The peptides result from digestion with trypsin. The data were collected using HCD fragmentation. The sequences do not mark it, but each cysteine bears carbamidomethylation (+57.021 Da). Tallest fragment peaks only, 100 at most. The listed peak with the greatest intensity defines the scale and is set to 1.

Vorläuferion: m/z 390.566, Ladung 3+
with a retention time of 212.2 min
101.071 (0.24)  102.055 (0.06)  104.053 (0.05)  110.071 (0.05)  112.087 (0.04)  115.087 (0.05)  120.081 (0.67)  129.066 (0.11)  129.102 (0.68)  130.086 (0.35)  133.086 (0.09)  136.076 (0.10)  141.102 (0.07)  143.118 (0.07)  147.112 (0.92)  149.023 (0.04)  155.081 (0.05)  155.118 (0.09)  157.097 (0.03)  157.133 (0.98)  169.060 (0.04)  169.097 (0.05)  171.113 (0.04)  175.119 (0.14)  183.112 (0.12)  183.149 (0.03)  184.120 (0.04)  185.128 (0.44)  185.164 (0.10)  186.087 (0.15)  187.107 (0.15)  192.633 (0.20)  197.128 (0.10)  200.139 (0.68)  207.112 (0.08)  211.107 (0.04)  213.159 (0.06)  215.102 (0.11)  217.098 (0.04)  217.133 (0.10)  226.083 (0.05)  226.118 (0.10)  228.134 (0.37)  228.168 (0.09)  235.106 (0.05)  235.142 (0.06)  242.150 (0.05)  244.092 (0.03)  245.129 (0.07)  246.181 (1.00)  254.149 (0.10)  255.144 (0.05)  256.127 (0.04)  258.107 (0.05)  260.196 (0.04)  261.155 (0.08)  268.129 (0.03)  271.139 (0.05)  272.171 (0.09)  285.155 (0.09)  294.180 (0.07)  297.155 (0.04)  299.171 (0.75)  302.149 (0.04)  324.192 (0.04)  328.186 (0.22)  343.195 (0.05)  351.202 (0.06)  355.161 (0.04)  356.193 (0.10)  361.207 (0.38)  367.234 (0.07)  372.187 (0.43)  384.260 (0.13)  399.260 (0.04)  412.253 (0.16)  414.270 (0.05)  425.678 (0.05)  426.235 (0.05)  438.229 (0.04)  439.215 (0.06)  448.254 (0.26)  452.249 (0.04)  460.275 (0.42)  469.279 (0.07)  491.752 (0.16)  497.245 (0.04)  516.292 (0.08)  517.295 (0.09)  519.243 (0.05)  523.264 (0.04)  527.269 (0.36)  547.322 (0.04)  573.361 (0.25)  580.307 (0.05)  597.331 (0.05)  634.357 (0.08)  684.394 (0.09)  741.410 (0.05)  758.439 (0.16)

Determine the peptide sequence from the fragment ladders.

Neutral precursor mass: 1168.676 Da, from m/z 390.566 at charge 3+.

y series, reading in from the C-terminus, initial value water plus a proton (19.018):
y1 147.112: +128.094 = K
y2 246.181: +99.069 = V
y3 361.207: +115.026 = D
y4 460.275: +99.068 = V
y5 573.361: +113.086 = L/I
y7 758.439: +185.078 = a gap that may be A + N, or G + Q (this step gives no order)
From the final y ion to the full peptide (MH+): 411.24 = an unresolved gap

b series read N-terminus first; origin at a proton (1.007):
b2 185.128: +184.121 = a gap that may be A + L/I (this step gives no order)
b3 299.171: +114.043 = N
b4 412.253: +113.082 = L/I
b5 469.279: +57.026 = G
b6 597.331: +128.052 = Q

Reading, N- to C-terminus: (184.121 Da)NLGQLVDVK (unresolved stretches are given as masses). Each L may be isoleucine.

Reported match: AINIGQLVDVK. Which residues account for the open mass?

The gap of 184.121 is AI, calculated 184.121.
Peptide mass: 1168.682 Da (calculated).

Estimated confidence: high, 99%
Fragment matches: 147.112 (y1), 246.181 (y2), 361.207 (y3), 460.275 (y4), 573.361 (y5), 758.439 (y7), 185.128 (b2), 299.171 (b3), 412.253 (b4), 469.279 (b5), 597.331 (b6), 129.102 (y1-H2O), 130.086 (y1-NH3), 228.168 (y2-H2O), 343.195 (y3-H2O), 684.394 (y6-NH3), 741.410 (y7-NH3), 452.249 (b5-NH3), 580.307 (b6-NH3), 157.133 (a2), 384.260 (a4), 143.118 (int IG-CO), 171.113 (int IG), 185.164 (int LV-CO), 186.087 (int GQ), 187.107 (int VD-CO), 200.139 (int IN-CO), 213.159 (int LV), 215.102 (int VD), 228.134 (int IN), 242.150 (int QL), 285.155 (int NIG), 328.186 (int LVD), 101.071 (imm. Q)